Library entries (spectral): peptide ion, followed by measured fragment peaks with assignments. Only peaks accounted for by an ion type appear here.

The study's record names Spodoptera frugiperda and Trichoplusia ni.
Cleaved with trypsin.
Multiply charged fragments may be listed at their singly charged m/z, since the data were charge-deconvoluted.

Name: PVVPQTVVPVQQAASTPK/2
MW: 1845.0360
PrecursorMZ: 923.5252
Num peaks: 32
129.102 6 y1-H2O
147.113 5 y1
169.134 44 a2
197.129 100 b2
201.123 3 int TV
226.119 41 int PQ
226.155 3 y2-H2O
244.166 16 y2
296.197 24 b3
309.156 15 int PQT-H2O
325.187 9 int VPQ
327.166 29 int PQT
345.214 3 y3
393.252 3 b4
426.235 33 int VPQT
453.244 6 int PVQQ
503.282 5 y5
524.282 5 int PVQQA
525.304 19 int PQTVV
574.320 5 y6
595.320 10 int PVQQAA
604.346 3 b6-H2O
622.356 5 b6
702.380 4 y7
703.410 3 b7-H2O
721.427 4 b7
1026.557 99 y10
1125.627 29 y11
1224.694 11 y12
1325.743 17 y13
1453.789 3 y14
1550.854 33 y15
Chance of being right: 99%

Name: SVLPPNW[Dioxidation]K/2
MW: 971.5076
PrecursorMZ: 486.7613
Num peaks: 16
129.102 18 y1-H2O
130.086 11 y1-NH3
147.113 16 y1
159.113 75 a2
183.149 31 int LP-CO
187.108 58 b2
211.144 11 int LP
212.103 4 int PN
282.181 4 b3-H2O
348.155 4 y2-NH3
365.182 6 y2
430.170 5 int PNW[Dioxidation]
479.225 7 y3
576.278 49 y4
673.330 100 y5
786.411 4 y6
Chance of being right: 90%